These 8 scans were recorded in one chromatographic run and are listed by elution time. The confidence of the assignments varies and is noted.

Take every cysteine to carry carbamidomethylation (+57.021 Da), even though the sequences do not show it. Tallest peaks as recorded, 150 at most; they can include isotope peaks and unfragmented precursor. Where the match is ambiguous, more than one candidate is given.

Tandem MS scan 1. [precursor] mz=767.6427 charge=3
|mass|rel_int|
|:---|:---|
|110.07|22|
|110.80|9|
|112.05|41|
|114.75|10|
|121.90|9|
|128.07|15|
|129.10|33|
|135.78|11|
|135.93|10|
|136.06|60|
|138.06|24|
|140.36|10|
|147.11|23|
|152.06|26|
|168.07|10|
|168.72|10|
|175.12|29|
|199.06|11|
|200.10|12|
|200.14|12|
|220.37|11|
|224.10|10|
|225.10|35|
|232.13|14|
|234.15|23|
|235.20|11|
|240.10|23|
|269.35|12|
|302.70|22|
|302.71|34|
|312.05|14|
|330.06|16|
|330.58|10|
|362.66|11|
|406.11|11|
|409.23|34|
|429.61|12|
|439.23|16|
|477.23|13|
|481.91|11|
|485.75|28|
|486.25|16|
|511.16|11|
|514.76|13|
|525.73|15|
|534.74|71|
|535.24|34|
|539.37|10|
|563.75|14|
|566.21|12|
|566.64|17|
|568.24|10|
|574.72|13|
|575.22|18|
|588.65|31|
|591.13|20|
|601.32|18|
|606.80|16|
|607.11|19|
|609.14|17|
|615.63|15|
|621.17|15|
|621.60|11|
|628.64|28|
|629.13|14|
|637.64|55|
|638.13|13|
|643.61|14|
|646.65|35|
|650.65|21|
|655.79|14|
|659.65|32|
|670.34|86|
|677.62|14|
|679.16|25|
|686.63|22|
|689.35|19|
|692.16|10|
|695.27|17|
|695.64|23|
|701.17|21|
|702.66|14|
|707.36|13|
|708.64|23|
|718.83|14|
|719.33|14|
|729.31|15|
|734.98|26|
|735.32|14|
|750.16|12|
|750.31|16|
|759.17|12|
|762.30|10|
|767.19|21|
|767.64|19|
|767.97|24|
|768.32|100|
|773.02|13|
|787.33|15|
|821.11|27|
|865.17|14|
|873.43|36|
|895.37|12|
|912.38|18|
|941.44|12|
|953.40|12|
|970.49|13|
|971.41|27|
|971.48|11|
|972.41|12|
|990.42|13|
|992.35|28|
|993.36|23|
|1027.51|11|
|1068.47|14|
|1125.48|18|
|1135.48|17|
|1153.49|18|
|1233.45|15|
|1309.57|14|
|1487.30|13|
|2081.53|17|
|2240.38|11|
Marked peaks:
y1 +R	175.12
y3 +PH	409.23
y6 +PNS[+79.9663]	787.33
y8 +PS	971.41
y9 +P	1068.47
y9²⁺	534.74
y10 +G	1125.48
y12 +PS	1309.57
b2 +HS	225.10
b3 +T[+79.9663]	406.11
b9	992.35
b12 +PSG	1233.45
y6-H3PO4	689.35
y8-H3PO4	873.43
y8-H2O	953.40
y9-H3PO4	970.49
y9-H3PO4²⁺	485.75
y9-H2O²⁺	525.73
y10-H3PO4	1027.51
b12-H3PO4	1135.48
b12-H3PO4²⁺	568.24
parent-H3PO4³⁺	734.98
parent³⁺	767.64
immonium H	110.07
y9-H3PO4²⁺ 13C	486.25
y9²⁺ 13C	535.24
parent-H3PO4³⁺ 13C	735.32
parent³⁺ 13C	767.97
y8 13C	972.41
b9 13C	993.36
Top hit: HST[+79.9663]PSNSSNPSGPPSPNS[+79.9663]PHR [0.45]; or HSTPSNSSNPS[+79.9663]GPPSPNS[+79.9663]PHR [0.30]; or HSTPS[+79.9663]NSSNPSGPPSPNS[+79.9663]PHR [0.05]
Same sequence; the site is what is uncertain.

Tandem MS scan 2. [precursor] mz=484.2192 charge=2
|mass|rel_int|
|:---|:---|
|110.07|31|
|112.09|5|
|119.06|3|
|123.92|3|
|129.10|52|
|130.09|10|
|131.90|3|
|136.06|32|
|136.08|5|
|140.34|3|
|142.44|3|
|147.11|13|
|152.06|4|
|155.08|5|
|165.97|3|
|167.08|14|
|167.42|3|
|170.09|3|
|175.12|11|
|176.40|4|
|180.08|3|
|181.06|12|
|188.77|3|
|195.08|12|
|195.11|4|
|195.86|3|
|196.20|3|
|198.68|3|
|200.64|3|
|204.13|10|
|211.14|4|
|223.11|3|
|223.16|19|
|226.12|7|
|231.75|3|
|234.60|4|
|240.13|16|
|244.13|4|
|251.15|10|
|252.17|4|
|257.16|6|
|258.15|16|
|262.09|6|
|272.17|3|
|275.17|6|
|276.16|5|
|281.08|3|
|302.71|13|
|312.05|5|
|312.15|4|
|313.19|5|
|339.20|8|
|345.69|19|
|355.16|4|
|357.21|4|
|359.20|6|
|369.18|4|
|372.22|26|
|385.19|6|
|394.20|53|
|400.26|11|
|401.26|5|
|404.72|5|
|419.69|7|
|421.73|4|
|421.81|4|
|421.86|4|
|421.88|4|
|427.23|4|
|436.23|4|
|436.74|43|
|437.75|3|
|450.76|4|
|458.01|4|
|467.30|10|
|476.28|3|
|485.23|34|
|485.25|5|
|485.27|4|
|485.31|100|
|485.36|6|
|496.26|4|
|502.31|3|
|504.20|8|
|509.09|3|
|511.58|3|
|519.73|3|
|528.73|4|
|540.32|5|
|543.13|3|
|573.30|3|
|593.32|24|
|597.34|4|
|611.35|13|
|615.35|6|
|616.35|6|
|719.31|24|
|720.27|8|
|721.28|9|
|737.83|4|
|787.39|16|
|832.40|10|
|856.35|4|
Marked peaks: no assignments
Top hit: not identified

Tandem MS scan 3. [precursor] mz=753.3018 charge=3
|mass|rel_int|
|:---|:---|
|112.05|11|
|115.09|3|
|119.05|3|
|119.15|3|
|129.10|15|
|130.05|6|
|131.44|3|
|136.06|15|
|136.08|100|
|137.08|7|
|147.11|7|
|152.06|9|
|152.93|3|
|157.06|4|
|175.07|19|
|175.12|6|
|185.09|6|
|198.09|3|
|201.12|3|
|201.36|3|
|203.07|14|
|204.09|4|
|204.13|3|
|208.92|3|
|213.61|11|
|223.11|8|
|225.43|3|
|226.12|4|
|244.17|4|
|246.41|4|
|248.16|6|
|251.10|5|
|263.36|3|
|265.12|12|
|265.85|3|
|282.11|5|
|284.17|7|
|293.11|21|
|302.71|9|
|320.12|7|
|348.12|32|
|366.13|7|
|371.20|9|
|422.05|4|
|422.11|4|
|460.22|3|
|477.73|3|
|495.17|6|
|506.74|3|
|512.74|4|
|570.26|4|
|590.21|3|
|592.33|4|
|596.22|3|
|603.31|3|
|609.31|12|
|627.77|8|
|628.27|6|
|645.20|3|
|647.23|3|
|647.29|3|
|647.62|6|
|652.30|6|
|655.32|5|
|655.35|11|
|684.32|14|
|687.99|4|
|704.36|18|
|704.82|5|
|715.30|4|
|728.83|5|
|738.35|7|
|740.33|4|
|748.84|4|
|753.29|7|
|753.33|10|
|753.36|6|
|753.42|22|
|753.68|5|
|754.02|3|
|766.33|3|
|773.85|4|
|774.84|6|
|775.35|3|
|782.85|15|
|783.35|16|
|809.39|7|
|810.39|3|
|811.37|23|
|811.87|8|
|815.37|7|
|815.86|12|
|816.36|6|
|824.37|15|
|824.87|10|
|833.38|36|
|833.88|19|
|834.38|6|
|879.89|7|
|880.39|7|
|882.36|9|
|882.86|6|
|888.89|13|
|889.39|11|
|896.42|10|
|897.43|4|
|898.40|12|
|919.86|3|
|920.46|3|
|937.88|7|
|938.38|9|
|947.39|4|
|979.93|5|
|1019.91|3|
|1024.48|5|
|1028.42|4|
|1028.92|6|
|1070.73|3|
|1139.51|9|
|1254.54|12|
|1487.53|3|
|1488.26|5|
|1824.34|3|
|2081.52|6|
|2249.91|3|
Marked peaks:
y1 +K	147.11
y2 +H	284.17
y3 +S	371.20
y5 +TH	609.31
y6 +E	738.35
y7 +A	809.39
y8 +S	896.42
y9 +Q	1024.48
y9²⁺	512.74
y10 +D	1139.51
y10²⁺	570.26
y11 +D	1254.54
y11²⁺	627.77
y12²⁺ +L	684.32
y15²⁺ +TS[+79.9663]Q	882.36
y17²⁺ +YE	1028.42
b2 +DS	203.07
b3 +Y	366.13
b4 +E	495.17
b5 +T	596.22
y1-H2O	129.10
y14-H3PO4²⁺	782.85
y15-H3PO4²⁺	833.38
y16-H2O²⁺	937.88
y16-NH3²⁺	938.38
y17-NH3²⁺	1019.91
b3-H2O	348.12
a2	175.07
int SY-CO	223.11
int SY	251.10
int YE-CO	265.12
int YE	293.11
immonium Y	136.08
immonium Y 13C	137.08
y11²⁺ 13C	628.27
y14-H3PO4²⁺ 13C	783.35
y7 13C	810.39
y15-H3PO4²⁺ 13C	833.88
y15-H3PO4²⁺ 13C2	834.38
y15²⁺ 13C	882.86
y8 13C	897.43
y17²⁺ 13C	1028.92
Top hit: DSYETS[+79.9663]QLDDQSAETHSHK [0.99]
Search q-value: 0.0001
Protein's organism: Homo sapiens

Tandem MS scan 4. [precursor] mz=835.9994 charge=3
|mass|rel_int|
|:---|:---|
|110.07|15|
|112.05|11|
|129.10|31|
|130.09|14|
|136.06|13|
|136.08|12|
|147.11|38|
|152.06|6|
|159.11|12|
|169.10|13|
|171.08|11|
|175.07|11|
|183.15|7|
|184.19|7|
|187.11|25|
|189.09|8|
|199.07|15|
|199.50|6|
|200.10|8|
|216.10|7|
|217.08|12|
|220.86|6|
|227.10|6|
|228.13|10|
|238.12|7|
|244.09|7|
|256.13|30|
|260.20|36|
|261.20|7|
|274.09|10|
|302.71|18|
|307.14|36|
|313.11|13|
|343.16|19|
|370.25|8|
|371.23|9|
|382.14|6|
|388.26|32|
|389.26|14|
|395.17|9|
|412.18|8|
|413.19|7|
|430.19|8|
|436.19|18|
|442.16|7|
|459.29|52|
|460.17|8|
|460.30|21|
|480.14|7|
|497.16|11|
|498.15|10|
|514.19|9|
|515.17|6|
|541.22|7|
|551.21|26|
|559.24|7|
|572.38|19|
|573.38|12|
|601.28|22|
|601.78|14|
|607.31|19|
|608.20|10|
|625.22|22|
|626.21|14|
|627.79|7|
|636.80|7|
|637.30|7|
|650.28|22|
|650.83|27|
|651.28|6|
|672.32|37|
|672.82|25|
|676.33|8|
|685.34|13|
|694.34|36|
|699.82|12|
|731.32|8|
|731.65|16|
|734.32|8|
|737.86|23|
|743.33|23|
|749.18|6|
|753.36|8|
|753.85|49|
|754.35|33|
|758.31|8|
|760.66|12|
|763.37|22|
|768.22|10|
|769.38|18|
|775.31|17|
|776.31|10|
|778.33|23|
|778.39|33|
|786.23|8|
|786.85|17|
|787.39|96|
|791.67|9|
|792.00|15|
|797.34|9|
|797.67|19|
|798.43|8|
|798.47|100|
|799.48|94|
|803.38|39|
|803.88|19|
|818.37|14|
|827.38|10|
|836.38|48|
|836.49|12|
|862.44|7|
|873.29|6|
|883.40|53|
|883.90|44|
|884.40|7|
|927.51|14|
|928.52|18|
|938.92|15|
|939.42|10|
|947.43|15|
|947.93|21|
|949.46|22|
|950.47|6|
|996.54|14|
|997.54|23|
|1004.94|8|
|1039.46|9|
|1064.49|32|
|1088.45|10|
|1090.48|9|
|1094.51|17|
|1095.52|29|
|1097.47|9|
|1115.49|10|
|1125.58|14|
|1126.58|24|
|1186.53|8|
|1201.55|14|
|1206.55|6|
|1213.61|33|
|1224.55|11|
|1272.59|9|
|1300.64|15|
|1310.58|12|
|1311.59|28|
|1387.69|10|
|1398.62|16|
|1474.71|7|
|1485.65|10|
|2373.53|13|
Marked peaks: no assignments
Top hit: no reliable match

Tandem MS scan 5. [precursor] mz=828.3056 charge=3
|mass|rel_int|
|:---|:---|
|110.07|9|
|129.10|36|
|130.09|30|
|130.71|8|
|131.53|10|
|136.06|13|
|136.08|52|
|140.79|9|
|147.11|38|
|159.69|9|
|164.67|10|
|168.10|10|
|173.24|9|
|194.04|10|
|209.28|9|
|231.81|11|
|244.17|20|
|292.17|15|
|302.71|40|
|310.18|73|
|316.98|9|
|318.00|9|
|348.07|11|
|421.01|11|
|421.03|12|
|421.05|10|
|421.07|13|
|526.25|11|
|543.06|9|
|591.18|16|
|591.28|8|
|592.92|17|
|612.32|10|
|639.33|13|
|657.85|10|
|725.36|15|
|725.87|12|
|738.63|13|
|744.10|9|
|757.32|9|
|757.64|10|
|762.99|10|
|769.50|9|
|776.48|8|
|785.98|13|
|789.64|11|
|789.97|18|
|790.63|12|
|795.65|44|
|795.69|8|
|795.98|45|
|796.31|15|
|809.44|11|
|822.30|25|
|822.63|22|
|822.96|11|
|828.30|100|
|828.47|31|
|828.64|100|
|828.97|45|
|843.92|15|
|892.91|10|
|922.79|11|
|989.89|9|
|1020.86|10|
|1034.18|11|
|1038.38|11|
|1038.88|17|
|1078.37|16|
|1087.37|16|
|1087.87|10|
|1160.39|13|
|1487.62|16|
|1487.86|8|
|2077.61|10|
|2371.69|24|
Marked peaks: no assignments
Top hit: none found

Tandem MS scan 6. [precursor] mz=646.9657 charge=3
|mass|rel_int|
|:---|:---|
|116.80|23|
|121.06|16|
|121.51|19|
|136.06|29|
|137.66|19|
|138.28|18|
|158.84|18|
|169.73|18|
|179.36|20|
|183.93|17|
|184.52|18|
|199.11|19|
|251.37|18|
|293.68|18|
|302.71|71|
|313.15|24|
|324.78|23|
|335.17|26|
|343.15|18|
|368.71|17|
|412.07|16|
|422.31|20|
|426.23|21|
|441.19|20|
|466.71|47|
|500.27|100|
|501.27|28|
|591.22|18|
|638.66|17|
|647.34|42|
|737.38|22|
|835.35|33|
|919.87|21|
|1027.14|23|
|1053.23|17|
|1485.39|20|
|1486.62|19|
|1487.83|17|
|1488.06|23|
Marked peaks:
y4	500.27
y7 +PGT[+79.9663]	835.35
y8²⁺ +P	466.71
b2 +TP	199.11
b3 +N	313.15
b4 +I	426.23
y7-H3PO4	737.38
y4 13C	501.27
Top hit: TPNIVTTVT[+79.9663]PPGT[+79.9663]PPMR [0.55]; or TPNIVTT[+79.9663]VTPPGT[+79.9663]PPMR [0.20]; or TPNIVT[+79.9663]TVTPPGT[+79.9663]PPMR [0.10]
Same sequence; the site is what is uncertain.
Protein's organism: Homo sapiens

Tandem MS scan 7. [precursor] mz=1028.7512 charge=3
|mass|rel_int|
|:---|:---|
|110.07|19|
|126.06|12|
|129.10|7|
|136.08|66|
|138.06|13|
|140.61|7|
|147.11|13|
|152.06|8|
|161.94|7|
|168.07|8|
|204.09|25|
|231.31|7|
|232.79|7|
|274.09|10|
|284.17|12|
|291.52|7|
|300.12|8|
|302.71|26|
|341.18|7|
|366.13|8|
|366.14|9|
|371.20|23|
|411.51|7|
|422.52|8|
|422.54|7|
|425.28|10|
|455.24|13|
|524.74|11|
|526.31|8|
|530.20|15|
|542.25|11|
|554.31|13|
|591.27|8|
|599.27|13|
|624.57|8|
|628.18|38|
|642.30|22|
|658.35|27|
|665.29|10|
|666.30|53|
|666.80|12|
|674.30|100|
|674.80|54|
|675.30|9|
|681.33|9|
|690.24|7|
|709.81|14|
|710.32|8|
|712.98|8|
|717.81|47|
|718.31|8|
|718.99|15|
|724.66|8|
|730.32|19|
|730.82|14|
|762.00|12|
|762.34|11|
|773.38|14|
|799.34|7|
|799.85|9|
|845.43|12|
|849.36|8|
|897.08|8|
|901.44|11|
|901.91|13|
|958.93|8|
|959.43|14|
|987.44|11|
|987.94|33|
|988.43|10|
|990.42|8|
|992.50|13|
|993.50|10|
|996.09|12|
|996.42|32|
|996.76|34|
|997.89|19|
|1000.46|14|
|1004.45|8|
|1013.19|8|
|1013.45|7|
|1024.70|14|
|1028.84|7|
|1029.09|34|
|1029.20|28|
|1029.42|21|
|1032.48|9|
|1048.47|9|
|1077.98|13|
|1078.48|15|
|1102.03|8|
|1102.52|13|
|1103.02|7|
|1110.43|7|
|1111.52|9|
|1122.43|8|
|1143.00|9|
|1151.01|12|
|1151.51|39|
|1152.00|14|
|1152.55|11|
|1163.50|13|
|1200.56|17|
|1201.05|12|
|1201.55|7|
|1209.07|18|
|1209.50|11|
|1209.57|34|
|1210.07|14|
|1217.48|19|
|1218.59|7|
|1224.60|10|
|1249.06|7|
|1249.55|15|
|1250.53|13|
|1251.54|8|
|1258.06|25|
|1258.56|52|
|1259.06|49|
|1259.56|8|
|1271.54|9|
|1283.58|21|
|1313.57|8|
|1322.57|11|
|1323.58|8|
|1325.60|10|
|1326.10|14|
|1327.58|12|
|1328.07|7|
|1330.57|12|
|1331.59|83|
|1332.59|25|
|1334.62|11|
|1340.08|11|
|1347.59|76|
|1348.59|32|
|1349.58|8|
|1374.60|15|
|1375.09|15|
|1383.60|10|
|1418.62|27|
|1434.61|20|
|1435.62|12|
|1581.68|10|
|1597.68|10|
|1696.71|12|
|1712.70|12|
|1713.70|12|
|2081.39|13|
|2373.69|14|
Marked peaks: no assignments
Top hit: none found

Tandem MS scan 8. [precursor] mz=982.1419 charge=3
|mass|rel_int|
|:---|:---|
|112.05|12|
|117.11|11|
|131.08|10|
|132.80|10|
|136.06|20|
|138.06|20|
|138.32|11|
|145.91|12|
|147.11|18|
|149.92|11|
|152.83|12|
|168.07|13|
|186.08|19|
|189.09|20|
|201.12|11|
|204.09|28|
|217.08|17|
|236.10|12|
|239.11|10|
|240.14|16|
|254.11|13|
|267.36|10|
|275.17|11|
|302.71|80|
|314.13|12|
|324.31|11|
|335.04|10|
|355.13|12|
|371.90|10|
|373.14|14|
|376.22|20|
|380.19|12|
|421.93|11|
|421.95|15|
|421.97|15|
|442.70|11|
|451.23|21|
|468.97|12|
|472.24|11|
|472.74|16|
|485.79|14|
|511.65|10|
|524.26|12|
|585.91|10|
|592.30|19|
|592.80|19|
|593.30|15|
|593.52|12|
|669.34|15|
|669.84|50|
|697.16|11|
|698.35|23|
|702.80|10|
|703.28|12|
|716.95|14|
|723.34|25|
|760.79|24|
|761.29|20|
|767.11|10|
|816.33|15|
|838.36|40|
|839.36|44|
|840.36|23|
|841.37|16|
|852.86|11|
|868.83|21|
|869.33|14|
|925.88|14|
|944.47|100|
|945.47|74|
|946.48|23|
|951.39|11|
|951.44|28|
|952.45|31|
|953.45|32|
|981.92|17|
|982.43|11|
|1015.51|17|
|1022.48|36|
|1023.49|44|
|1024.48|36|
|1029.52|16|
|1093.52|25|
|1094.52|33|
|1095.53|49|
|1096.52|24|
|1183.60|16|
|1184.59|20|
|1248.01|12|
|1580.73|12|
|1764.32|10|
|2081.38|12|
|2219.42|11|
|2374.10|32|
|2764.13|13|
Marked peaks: no assignments
Top hit: no reliable match

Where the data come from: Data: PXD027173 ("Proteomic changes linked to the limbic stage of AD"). The material is from Homo sapiens. Sample conditions: material: brain tissue, hippocampal formation; clinical group: Alzheimer's disease (Braak stage III-IV); extract: Fe(III)-IMAC phosphopeptide enrichment. Proteins were cut into peptides with trypsin. The instrument was Q Exactive HF, and the fragmentation method was HCD.